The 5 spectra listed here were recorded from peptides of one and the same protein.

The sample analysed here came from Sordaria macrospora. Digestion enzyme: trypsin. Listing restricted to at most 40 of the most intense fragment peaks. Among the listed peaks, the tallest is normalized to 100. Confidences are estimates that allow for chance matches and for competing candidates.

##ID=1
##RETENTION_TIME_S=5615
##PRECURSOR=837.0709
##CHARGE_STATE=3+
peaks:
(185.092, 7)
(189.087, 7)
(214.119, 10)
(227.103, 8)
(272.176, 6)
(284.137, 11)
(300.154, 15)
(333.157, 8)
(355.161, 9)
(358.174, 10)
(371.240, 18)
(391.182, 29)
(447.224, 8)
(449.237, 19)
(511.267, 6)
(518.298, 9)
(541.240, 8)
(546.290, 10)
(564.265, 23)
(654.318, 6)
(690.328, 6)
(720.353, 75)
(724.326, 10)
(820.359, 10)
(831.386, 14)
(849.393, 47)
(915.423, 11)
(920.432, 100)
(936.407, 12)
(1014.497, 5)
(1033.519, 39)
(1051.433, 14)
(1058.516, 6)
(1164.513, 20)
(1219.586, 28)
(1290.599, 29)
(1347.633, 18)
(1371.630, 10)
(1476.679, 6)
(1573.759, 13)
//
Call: GLEFVEFNPEGAWLAEGVDSNTK
Posterior probability: 99%
Identified fragments: int PE at 227.103 | b(3) at 300.154 | int PEGA at 355.161 | b(4) at 447.224 | y(4) at 449.237 | a(5) at 518.298 | int PEGAW at 541.240 | b(5) at 546.290 | y(5) at 564.265 | y(7) at 720.353 | parent-NH3+++ at 831.386 | y(8) at 849.393 | y(9) at 920.432 | b(9) at 1033.519 | b(11) at 1219.586 | b(12) at 1290.599 | y(13) at 1347.633 | b(13) at 1476.679 | y(15) at 1573.759

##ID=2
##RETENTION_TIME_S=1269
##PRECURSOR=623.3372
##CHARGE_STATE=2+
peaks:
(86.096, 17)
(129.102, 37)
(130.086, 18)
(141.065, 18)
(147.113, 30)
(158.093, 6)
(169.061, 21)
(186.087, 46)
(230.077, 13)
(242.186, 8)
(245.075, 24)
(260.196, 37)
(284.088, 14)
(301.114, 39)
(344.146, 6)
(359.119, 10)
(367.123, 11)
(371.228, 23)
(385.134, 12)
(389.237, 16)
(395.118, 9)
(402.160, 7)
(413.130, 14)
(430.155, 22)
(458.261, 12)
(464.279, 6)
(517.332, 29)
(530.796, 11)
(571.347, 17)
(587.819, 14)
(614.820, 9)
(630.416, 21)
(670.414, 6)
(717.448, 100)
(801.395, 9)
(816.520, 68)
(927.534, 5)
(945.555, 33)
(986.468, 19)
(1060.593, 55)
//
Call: ANDEVSIKELK
Posterior probability: 99%
Identified fragments: imm. L/I at 86.096 | y(1)-H2O at 129.102 | y(1)-NH3 at 130.086 | y(1) at 147.113 | a(2) at 158.093 | b(2)-NH3 at 169.061 | b(2) at 186.087 | int ND at 230.077 | y(2)-H2O at 242.186 | int DE at 245.075 | y(2) at 260.196 | b(3)-NH3 at 284.088 | b(3) at 301.114 | int DEV at 344.146 | int NDE at 359.119 | y(3)-H2O at 371.228 | y(3) at 389.237 | a(4) at 402.160 | b(4)-NH3 at 413.130 | b(4) at 430.155 | int SIKE at 458.261 | y(8)-H2O++ at 464.279 | y(4) at 517.332 | y(9)++ at 530.796 | y(10)++ at 587.819 | parent-NH3++ at 614.820 | y(5) at 630.416 | y(6) at 717.448 | y(7) at 816.520 | y(8)-H2O at 927.534 | y(8) at 945.555 | b(9) at 986.468 | y(9) at 1060.593

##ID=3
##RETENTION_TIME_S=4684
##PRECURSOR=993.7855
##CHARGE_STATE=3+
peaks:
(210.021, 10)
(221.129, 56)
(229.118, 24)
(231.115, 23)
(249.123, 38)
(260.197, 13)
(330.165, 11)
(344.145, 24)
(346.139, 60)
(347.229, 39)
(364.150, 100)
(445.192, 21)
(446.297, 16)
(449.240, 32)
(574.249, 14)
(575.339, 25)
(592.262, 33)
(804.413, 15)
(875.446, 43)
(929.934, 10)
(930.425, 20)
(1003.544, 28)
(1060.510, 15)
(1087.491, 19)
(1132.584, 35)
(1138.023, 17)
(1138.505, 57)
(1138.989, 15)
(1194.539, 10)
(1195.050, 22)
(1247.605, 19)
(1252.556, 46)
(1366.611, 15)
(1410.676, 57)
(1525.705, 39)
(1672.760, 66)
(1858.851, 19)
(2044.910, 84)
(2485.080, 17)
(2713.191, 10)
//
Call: FTDIDLTEGEWFDYDEKANDEVSIK
Posterior probability: 99%
Identified fragments: a(2) at 221.129 | int DI at 229.118 | b(2)-H2O at 231.115 | b(2) at 249.123 | y(2) at 260.197 | int TDI at 330.165 | int DID at 344.145 | b(3)-H2O at 346.139 | y(3) at 347.229 | b(3) at 364.150 | int TDID at 445.192 | y(4) at 446.297 | b(5)-H2O at 574.249 | y(5) at 575.339 | b(5) at 592.262 | y(7) at 804.413 | y(8) at 875.446 | y(15)++ at 929.934 | y(9) at 1003.544 | y(18)++ at 1087.491 | y(10) at 1132.584 | y(20)++ at 1194.539 | y(20)++ iso1 at 1195.050 | y(11) at 1247.605 | y(12) at 1410.676 | y(13) at 1525.705 | y(14) at 1672.760 | y(15) at 1858.851 | y(17) at 2044.910 | y(21)-H2O at 2485.080 | y(23)-H2O at 2713.191

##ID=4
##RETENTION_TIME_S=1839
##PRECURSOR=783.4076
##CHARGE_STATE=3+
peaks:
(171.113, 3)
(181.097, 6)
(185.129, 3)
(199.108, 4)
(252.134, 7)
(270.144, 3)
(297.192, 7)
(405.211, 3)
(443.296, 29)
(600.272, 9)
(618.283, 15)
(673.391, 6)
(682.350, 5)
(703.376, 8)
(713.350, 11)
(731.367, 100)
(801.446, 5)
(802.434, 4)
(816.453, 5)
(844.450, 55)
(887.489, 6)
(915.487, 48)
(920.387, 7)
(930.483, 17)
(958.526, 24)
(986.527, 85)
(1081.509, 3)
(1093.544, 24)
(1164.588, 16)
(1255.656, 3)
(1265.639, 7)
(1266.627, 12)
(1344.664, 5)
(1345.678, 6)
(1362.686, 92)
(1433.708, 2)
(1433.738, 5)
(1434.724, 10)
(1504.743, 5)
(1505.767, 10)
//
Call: RESSASIIAAPTAYEQTEPAKK
Posterior probability: 99%
Identified fragments: int PT-CO at 171.113 | int PT-H2O at 181.097 | int IA at 185.129 | int PT at 199.108 | int APT-H2O at 252.134 | int APT at 270.144 | int PAK at 297.192 | y(4) at 443.296 | b(6)-H2O at 600.272 | b(6) at 618.283 | y(6) at 673.391 | a(7) at 703.376 | b(7)-H2O at 713.350 | b(7) at 731.367 | y(7) at 801.446 | a(8) at 816.453 | b(8) at 844.450 | a(9) at 887.489 | b(9) at 915.487 | y(8) at 930.483 | a(10) at 958.526 | b(10) at 986.527 | y(9) at 1093.544 | y(10) at 1164.588 | b(13) at 1255.656 | y(11) at 1265.639 | y(12)-H2O at 1344.664 | y(12)-H2O iso1 at 1345.678 | y(12) at 1362.686 | y(13) at 1433.738 | y(14) at 1504.743

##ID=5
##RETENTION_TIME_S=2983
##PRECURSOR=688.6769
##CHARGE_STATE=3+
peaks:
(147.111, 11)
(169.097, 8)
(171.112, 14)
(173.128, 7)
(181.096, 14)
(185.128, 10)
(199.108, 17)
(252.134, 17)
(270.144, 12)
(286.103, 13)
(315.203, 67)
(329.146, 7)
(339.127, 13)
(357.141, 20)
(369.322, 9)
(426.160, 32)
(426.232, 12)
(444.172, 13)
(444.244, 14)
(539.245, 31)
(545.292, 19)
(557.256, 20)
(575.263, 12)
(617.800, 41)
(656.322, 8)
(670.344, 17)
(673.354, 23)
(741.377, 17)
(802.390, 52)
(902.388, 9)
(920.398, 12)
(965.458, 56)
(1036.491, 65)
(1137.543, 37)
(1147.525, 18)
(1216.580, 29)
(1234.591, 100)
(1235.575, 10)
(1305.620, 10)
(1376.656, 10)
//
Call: ESSASIIAAPTAYEQTEPAK
Posterior probability: 99%
Identified fragments: y(1) at 147.111 | int AP at 169.097 | int PT-CO at 171.112 | int PT-H2O at 181.096 | int IA at 185.128 | int PT at 199.108 | int APT-H2O at 252.134 | int APT at 270.144 | b(3)-H2O at 286.103 | y(3) at 315.203 | b(4)-H2O at 357.141 | y(4)-H2O at 426.232 | b(5)-H2O at 444.172 | y(4) at 444.244 | y(5) at 545.292 | b(6)-H2O at 557.256 | b(6) at 575.263 | y(11)++ at 617.800 | y(6)-NH3 at 656.322 | b(7)-H2O at 670.344 | y(6) at 673.354 | b(8)-H2O at 741.377 | y(7) at 802.390 | y(8) at 965.458 | y(9) at 1036.491 | y(10) at 1137.543 | y(11)-H2O at 1216.580 | y(11) at 1234.591 | y(12) at 1305.620 | y(13) at 1376.656

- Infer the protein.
  DUF866 domain protein (SMACR_06259, A0A8S8ZHK9).

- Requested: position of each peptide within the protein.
  RESSASIIAAPTAYEQTEPAKK (73-94), ESSASIIAAPTAYEQTEPAK (74-93), GLEFVEFNPEGAWLAEGVDSNTK (104-126), FTDIDLTEGEWFDYDEKANDEVSIK (127-151), ANDEVSIKELK (144-154).

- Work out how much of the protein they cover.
  46% of the sequence (73 out of 160 residues).